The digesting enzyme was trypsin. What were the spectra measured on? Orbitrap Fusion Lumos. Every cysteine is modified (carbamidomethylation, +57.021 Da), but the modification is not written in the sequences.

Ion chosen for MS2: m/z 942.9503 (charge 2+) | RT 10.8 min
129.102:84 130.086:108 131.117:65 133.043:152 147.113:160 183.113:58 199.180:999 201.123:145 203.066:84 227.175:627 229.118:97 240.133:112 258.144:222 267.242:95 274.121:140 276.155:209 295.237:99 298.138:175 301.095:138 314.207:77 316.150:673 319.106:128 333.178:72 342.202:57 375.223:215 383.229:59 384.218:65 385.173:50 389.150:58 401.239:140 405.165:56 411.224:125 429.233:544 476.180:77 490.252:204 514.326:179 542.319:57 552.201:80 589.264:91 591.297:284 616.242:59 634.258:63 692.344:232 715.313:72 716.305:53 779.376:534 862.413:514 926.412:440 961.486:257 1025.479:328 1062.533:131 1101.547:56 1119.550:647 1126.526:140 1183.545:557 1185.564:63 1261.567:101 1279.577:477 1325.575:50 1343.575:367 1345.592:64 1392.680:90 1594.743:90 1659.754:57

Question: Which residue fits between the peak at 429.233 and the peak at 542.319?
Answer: The gap comes to 113.086. The residue that fits is leucine or isoleucine (L/I), residue mass 113.084.

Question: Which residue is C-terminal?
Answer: K = lysine.

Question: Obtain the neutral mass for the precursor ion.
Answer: Applying (m/z − 1.00728) × 2 yields 1883.886 Da.

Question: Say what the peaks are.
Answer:
y1-H2O 129.102
y1-NH3 130.086
imm. C(cam) 133.043
y1 147.113
int LS-H2O 183.113
a2 199.180
int LS 201.123
int SD 203.066
b2 227.175
int DL 229.118
y2-H2O 258.144
int LC 274.121
y2 276.155
int LSD-H2O 298.138
int CGT-H2O 301.095
b3 314.207
int LSD 316.150
int CGT 319.106
y3 375.223
int DLC 389.150
a4 401.239
b4-H2O 411.224
b4 429.233
int SDLC 476.180
y4 490.252
a5 514.326
b5 542.319
y5 591.297
y6 692.344
y7 779.376
y8-CH4SO 862.413
y8 926.412
y9-CH4SO 961.486
y9 1025.479
y10-CH4SO 1062.533
y11-CH4SO 1119.550
y10 1126.526
y11 1183.545
y12-CH4SO 1279.577
y12-H2O 1325.575
y12 1343.575

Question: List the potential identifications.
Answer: LLSDLCGTVM[+15.9949]STTDVEK
Certainty: high

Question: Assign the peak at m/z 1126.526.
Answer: The annotation at m/z 1126.526 is y10, which stands for the last 10 residues (TVMSTTDVEK), charge 1+.